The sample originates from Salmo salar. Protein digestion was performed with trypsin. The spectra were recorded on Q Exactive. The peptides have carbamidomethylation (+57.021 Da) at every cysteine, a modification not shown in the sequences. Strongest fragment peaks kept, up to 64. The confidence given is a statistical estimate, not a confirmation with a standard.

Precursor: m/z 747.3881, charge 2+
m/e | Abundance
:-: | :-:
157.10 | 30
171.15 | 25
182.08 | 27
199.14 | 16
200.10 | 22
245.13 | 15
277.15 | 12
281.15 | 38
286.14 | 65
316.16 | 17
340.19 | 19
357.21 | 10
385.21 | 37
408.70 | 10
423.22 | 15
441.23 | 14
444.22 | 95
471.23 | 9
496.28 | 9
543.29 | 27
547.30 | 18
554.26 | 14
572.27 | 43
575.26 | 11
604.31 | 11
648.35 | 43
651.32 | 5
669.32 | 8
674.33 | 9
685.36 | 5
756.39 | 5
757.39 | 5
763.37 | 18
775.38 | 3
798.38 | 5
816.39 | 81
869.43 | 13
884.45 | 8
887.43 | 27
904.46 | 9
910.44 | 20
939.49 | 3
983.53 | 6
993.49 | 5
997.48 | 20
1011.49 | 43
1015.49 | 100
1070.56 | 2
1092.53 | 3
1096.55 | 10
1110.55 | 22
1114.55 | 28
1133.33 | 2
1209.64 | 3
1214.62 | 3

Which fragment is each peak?
182.08 [y1] | 281.15 [y2] | 471.23 [b4] | 572.27 [b5] | 669.32 [b6] | 816.39 [b7] | 887.43 [b8] | 1015.49 [b9] | 1114.55 [b10] | 554.26 [b5-H2O] | 651.32 [b6-H2O] | 798.38 [b7-H2O] | 869.43 [b8-H2O] | 997.48 [b9-H2O] | 1096.55 [b10-H2O] | 316.16 [int PFA] | 340.19 [int PEL] | 441.23 [int PELT] | 444.22 [int PFAQ] | 543.29 [int PFAQV] | 685.36 [int PELTPF]

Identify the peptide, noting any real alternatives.
1) MPELTPFAQVVVY (very strong)